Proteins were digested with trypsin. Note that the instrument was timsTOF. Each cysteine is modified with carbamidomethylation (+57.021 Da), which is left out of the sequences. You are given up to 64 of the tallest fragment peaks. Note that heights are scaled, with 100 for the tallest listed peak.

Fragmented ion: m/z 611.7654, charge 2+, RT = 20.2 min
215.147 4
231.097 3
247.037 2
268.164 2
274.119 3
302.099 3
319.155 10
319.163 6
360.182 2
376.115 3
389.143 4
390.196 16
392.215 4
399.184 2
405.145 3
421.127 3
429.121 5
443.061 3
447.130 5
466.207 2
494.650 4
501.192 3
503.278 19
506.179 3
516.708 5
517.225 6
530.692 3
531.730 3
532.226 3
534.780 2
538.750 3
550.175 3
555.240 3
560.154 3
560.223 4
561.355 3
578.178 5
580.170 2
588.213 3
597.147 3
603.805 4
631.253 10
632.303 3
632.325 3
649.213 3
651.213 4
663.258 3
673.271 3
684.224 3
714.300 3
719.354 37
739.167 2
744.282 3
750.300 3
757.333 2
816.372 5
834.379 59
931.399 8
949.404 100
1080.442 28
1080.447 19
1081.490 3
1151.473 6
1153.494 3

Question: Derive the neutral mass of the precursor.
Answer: Multiplying (m/z − 1.00728) by 2 gives a neutral mass of 1221.516 Da.

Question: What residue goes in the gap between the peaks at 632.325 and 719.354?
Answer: Subtraction gives 87.029, which matches the residue mass of serine (S) (87.032).

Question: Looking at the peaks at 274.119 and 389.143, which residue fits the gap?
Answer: The interval measures 115.024 and matches aspartate (D), residue mass 115.027.

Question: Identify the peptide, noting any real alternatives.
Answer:
1. AAMDDSEIAGDK - 99%

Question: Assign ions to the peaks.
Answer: b3 (274.119), y3 (319.163), y7++ (360.182), b4 (389.143), y4 (390.196), internal-DDSE (447.130), y9-H2O++ (466.207), y5 (503.278), y10-H2O++ (531.730), y6 (632.325), y7 (719.354), y8-H2O (816.372), y8 (834.379), y9-H2O (931.399), y9 (949.404), y10 (1080.447), y11 (1151.473)